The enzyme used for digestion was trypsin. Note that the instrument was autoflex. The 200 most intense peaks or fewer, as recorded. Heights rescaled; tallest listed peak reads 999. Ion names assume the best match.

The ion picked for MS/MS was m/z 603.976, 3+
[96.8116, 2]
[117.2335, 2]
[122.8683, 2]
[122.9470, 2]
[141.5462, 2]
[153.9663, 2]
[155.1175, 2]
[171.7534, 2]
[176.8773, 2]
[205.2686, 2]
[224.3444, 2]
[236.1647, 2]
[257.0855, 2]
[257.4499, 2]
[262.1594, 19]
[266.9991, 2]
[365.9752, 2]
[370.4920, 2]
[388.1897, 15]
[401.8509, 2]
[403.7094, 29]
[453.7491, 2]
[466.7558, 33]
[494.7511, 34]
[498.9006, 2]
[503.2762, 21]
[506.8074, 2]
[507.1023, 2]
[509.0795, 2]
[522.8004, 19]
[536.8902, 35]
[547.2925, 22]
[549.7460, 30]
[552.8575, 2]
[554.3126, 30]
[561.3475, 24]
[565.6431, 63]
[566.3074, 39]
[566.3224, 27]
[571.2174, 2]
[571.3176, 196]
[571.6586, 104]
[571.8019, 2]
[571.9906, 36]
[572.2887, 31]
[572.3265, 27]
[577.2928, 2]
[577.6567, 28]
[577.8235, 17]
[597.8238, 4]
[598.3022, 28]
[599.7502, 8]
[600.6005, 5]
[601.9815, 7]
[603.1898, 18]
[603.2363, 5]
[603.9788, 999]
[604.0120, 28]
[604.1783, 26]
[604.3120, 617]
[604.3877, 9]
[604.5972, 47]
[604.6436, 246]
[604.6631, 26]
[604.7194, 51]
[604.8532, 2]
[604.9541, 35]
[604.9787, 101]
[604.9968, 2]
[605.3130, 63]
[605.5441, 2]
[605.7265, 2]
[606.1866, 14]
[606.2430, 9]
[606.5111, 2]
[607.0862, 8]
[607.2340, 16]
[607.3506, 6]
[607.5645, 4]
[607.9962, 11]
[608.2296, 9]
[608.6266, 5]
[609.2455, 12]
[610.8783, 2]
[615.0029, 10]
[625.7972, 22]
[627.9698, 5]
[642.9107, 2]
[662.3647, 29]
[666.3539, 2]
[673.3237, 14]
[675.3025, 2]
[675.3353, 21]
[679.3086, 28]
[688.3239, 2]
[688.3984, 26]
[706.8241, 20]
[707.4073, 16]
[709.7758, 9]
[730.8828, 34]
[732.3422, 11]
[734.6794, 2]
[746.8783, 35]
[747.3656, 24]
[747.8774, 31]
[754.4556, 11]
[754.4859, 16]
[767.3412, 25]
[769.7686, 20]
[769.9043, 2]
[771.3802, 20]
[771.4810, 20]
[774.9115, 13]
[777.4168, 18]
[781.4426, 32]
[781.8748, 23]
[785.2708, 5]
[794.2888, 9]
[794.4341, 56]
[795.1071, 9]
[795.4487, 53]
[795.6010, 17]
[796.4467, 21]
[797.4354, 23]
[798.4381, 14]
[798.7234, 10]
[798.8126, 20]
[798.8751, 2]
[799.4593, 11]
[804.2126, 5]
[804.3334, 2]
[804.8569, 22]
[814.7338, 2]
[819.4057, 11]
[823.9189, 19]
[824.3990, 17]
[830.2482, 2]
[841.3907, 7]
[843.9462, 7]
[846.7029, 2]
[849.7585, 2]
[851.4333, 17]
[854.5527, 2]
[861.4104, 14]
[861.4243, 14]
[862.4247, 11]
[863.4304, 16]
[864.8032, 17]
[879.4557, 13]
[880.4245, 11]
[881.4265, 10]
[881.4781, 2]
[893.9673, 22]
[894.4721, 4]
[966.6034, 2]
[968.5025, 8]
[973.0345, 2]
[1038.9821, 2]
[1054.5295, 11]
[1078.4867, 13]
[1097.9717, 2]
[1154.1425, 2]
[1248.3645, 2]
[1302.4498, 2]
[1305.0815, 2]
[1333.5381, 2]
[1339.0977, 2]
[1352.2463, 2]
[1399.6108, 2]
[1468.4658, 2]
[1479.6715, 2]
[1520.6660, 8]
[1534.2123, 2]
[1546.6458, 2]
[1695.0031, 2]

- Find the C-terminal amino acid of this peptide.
  Lysine, written K.

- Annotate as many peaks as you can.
  y7 (707.4073), y8 (794.4341), y10^2 (522.8004), y11^2 (566.3074), b5 (679.3086), b10^2 (625.7972), b11^2 (675.3353), b14^2 (781.8748), y8-NH3 (777.4168), b7-H3PO4 (781.4426), b7-H2O (861.4243), b9-H3PO4^2 (503.2762), p-H3PO4^3 (571.3176), p-NH3^3 (598.3022), p^3 (603.9788), p^3 iso1 (604.3120), p^3 iso2 (604.6436), b7-H2O iso1 (862.4247)

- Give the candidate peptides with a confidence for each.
  1) LRS[+79.9663]LESLHSFVAAATK (secure)

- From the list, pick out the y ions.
  y7, y8, y10 and y11.

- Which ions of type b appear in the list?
  b5, b10, b11 and b14.